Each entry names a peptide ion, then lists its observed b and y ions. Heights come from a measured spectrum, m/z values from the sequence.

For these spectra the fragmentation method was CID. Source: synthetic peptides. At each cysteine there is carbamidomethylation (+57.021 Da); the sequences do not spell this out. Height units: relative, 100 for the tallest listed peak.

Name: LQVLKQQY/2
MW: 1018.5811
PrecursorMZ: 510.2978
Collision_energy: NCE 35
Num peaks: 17
182.081 40 y1
242.150 3 b2
283.650 3 y4++
291.702 39 b5++
310.140 49 y2
340.192 5 y5++
341.218 3 b3
355.732 10 b6++
389.727 3 y6++
419.761 82 b7++
438.198 26 y3
453.756 4 y7++
454.302 6 b4
582.397 42 b5
710.456 100 b6
838.515 57 b7
906.504 16 y7

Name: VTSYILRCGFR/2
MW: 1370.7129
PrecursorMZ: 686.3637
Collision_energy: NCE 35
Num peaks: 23
201.123 1 b2
288.155 1 b3
322.187 2 y2
348.174 1 y5++
379.209 6 y3
451.219 2 b4
461.258 3 y7++
525.774 1 b9++
539.240 25 y4
542.790 4 y8++
564.303 4 b5
586.306 11 y9++
599.308 1 b10++
636.830 7 y10++
677.387 100 b6
695.341 1 y5
808.425 2 y6
833.488 13 b7
921.509 1 y7
993.519 3 b8
1050.540 5 b9
1171.604 2 y9
1197.609 22 b10

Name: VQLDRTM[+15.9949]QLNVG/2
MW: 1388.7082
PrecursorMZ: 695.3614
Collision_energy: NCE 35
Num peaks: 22
228.134 1 b2
289.151 1 y3
341.218 1 b3
402.235 3 y4
456.245 3 b4
467.742 5 y8++
525.256 2 y9++
530.293 2 y5
551.290 5 b9++
581.798 7 y10++
608.311 29 b10++
612.346 3 b5
645.827 4 y11++
657.845 100 b11++
677.329 50 y6
713.394 2 b6
860.429 2 b7
934.477 3 y8
988.488 4 b8
1049.504 1 y9
1101.572 10 b9
1162.589 3 y10

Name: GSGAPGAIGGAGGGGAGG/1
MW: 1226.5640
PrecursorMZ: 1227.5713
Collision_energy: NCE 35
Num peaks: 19
498.231 4 b7
503.221 2 y8
560.242 57 y9
611.315 4 b8
617.264 11 y10
668.336 52 b9
725.358 10 b10
730.348 5 y11
796.395 24 b11
801.385 4 y12
853.416 37 b12
910.438 24 b13
955.459 75 y14
967.459 31 b14
1024.481 39 b15
1026.496 28 y15
1083.518 4 y16
1095.518 75 b16
1152.539 100 b17

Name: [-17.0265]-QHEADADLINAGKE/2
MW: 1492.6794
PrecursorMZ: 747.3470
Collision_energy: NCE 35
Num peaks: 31
249.098 32 b2
276.155 7 y2
333.177 20 y3
378.141 46 b3
404.214 23 y4
449.178 34 b4
465.748 2 y9++
488.722 2 b9++
518.257 100 y5
523.262 2 y10++
545.744 4 b10++
564.205 86 b5
581.262 5 b11++
609.773 2 b12++
623.302 1 y12++
631.341 45 y6
635.242 37 b6
673.820 5 b13++
691.831 3 y13++
750.269 20 b7
859.452 44 y8
863.353 88 b8
930.489 63 y9
976.437 79 b9
1045.516 58 y10
1090.480 36 b10
1116.553 38 y11
1161.517 45 b11
1218.539 25 b12
1245.596 25 y12
1346.634 3 b13

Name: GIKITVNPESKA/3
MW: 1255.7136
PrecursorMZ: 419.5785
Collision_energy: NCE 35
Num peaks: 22
171.113 10 b2
218.150 1 y2
257.173 15 b5++
266.142 100 y5++
299.208 2 b3
305.182 10 y3
306.708 5 b6++
323.164 52 y6++
363.729 73 b7++
372.698 4 y7++
412.292 2 b4
434.225 3 y4
476.777 4 b9++
479.764 3 y9++
513.340 11 b5
531.277 71 y5
543.811 42 y10++
584.340 25 b11++
600.353 2 y11++
612.408 33 b6
645.320 6 y6
726.451 22 b7